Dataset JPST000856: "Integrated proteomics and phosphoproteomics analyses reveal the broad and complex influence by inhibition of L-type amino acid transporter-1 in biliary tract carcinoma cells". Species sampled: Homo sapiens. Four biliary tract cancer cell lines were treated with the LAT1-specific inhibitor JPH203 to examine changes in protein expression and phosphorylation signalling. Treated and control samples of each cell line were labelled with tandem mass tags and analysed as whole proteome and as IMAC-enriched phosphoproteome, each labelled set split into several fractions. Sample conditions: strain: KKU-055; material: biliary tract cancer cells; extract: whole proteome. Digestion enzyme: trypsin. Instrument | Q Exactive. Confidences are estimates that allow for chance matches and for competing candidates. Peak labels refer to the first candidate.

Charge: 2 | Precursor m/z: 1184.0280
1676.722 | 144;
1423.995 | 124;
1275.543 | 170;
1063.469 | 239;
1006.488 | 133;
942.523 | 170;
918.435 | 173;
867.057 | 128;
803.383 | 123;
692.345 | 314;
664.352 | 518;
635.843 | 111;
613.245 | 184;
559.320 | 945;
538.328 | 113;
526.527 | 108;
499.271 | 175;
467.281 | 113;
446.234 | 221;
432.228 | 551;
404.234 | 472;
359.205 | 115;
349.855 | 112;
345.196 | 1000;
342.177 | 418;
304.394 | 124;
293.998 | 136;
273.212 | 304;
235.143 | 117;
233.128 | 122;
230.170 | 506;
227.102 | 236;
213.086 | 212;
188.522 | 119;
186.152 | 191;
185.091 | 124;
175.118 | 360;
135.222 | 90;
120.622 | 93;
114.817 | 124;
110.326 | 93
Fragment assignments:
175.118	y1
359.205	y3
446.234	y4
559.320	y5
803.383	y7
1063.469	y9
1275.543	y11
345.196	b1
432.228	b2
692.345	b4
918.435	b6
342.177	y3-NH3
404.234	a2
664.352	a4
185.091	internal-SP
213.086	internal-PD
227.102	internal-PE
613.245	internal-PESSPD
230.170	intact tag
Best hit: [TMT6plex]-DSPYPESSPDMEEDLSPSR 99%
PTMs: a TMT 6/10/11-plex tag on the N-terminus | Molecular formula: C96[13C]4H152N23[15N]O40S | Theoretical neutral mass: 2366.0423 Da | Mass error: -0.4 ppm | Share of listed intensity explained: 70% | Bond coverage: 11 of 18 | Source protein: Adhesion G protein-coupled receptor L2 (ADGRL2, O95490) | Taxon: Homo sapiens | Measured neutral mass: 2366.041 Da | Residues the ladder does not order: P3-Y4, P5-E6, P9-D10, M11-E12, E13-D14, P17-S18